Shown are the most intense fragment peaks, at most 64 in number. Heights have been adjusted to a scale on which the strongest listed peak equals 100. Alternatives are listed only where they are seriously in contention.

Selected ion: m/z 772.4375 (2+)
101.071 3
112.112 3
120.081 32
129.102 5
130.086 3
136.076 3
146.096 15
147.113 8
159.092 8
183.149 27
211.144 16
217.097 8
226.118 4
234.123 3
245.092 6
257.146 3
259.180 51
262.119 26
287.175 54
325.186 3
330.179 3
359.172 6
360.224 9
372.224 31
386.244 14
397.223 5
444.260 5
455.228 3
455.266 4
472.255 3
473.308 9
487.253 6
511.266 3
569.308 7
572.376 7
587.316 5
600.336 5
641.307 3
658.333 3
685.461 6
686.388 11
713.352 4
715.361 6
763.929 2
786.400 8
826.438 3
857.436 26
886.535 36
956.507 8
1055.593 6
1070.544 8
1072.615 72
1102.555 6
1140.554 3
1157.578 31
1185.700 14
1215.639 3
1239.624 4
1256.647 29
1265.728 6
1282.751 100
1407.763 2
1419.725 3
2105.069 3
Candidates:
#1 FNPLWNSLVLGGVK (confidence 0.99)
Modifications: none
Precursor mass error: +3.0 ppm
Cleavages seen: 9 of 13
Observed mass: 1542.860 Da
Fragment assignments:
101.071 3 unassigned
112.112 3 unassigned
120.081 32 immonium F
129.102 5 y1-H2O
130.086 3 y1-NH3
136.076 3 unassigned
146.096 15 unassigned
147.113 8 y1
159.092 8 immonium W
183.149 27 PL-CO internal
211.144 16 PL internal
217.097 8 unassigned
226.118 4 unassigned
234.123 3 a2
245.092 6 b2-NH3
257.146 3 unassigned
259.180 51 unassigned
262.119 26 b2
287.175 54 unassigned
325.186 3 NPL internal
330.179 3 unassigned
359.172 6 b3
360.224 9 y4
372.224 31 unassigned
386.244 14 unassigned
397.223 5 PLW internal
444.260 5 a4
455.228 3 b4-NH3
455.266 4 unassigned
472.255 3 b4
473.308 9 y5
487.253 6 unassigned
511.266 3 NPLW internal
569.308 7 unassigned
572.376 7 y6
587.316 5 unassigned
600.336 5 unassigned
641.307 3 b5-NH3
658.333 3 b5
685.461 6 y7
686.388 11 unassigned
713.352 4 unassigned
715.361 6 unassigned
763.929 2 prec-NH3++
786.400 8 unassigned
826.438 3 unassigned
857.436 26 unassigned
886.535 36 y9
956.507 8 unassigned
1055.593 6 y10-NH3
1070.544 8 unassigned
1072.615 72 y10
1102.555 6 unassigned
1140.554 3 unassigned
1157.578 31 unassigned
1185.700 14 y11
1215.639 3 unassigned
1239.624 4 unassigned
1256.647 29 unassigned
1265.728 6 y12-NH3
1282.751 100 y12
1407.763 2 unassigned
1419.725 3 unassigned
2105.069 3 unassigned

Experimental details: The sample was taken from Nicotiana benthamiana. Digest: trypsin. Multiply charged fragments may be listed at their singly charged m/z, since the data were charge-deconvoluted.